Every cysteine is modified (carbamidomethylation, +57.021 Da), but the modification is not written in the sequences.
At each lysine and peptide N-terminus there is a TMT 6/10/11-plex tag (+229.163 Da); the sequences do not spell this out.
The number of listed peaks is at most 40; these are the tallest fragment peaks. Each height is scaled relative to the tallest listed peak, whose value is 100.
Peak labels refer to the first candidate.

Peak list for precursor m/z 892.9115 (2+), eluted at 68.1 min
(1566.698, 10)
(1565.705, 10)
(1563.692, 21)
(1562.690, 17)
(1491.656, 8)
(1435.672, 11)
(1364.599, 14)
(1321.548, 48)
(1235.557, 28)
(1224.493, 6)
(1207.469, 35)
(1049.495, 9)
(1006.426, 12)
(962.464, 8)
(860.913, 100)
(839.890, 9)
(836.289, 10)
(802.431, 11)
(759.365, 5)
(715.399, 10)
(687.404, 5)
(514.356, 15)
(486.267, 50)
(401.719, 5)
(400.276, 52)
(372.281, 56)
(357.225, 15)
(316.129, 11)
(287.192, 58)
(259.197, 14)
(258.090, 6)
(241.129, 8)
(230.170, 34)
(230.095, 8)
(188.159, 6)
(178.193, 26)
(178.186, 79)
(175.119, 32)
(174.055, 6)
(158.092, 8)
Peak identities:
- y1, 175.119
- b1, 287.192
- b2, 400.276
- b4, 715.399
- b5, 802.431
- b6, 962.464
- b7, 1049.495
- b9, 1235.557
- b10, 1364.599
- y1-NH3, 158.092
- y3-CH4SO, 357.225
- y4-CH4SO, 486.267
- y7-CH4SO, 759.365
- y9-CH4SO, 1006.426
- y10-CH4SO, 1224.493
- y11-CH4SO, 1321.548
- a1, 259.197
- a2, 372.281
- a4, 687.404
- precursor-CH4SO(2+), 860.913
- tag ion, 230.170
Plausible peptides: {"GLPW[Dioxidation]SCSADEVM[Oxidation]R": 0.90}
Modified residues: dioxidation on W4 and oxidation on M12
Elemental formula: C71[13C]4H118N19[15N]O26S2
Calculated monoisotopic mass: 1783.8072 Da
Share of listed intensity explained: 66%
Bonds covered: 9 of 12
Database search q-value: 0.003
Protein: Heterogeneous nuclear ribonucleoprotein H2 (HNRNPH2, P55795)
Position in protein: 17-29
Species: Homo sapiens
Order taken from the database: P3-W4, A8-D9, V11-M12

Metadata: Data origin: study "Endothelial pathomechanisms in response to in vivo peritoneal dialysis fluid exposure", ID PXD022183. Sample: Homo sapiens. Cleaved with trypsin. Data were collected with HCD fragmentation on Q Exactive.